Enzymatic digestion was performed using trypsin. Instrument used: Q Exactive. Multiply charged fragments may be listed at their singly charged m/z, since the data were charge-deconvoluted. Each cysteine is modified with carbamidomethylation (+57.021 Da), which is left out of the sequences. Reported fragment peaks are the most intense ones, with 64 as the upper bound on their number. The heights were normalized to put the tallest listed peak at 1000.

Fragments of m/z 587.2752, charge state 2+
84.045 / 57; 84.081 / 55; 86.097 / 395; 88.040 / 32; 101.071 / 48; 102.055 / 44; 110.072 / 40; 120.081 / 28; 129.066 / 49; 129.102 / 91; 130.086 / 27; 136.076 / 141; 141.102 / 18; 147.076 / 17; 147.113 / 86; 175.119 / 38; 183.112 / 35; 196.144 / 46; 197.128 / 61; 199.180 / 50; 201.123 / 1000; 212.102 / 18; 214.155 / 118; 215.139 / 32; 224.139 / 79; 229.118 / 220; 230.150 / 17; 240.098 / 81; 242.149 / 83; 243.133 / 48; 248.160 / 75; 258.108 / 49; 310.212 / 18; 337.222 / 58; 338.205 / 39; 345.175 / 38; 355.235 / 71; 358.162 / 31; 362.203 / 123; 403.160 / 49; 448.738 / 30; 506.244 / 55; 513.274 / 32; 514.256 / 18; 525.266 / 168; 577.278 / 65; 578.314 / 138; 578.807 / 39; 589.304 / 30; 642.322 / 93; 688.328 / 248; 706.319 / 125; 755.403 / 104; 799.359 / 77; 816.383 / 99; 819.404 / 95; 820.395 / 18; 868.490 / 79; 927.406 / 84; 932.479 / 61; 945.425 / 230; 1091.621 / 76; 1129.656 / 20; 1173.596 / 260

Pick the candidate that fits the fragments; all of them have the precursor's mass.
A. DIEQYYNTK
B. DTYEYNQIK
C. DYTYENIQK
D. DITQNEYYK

Answer: A (DIEQYYNTK).

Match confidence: 99%
Interpreted peaks: imm(E-18) = 84.045; imm(K-17) = 84.081; imm(L/I) = 86.097; a(1) = 88.040; imm(Q) = 101.071; imm(E) = 102.055; y(1)-18 = 129.102; y(1)-17 = 130.086; imm(Y) = 136.076; y(1) = 147.113; a(2) = 201.123; int IE-28 = 215.139; b(2) = 229.118; y(2)-18 = 230.150; int EQ-18 = 240.098; int IE = 243.133; y(2) = 248.160; int EQ = 258.108; y(3)-17 = 345.175; b(3) = 358.162; y(3) = 362.203; y(4) = 525.266; y(5) = 688.328; y(6)-17 = 799.359; y(6) = 816.383; y(7) = 945.425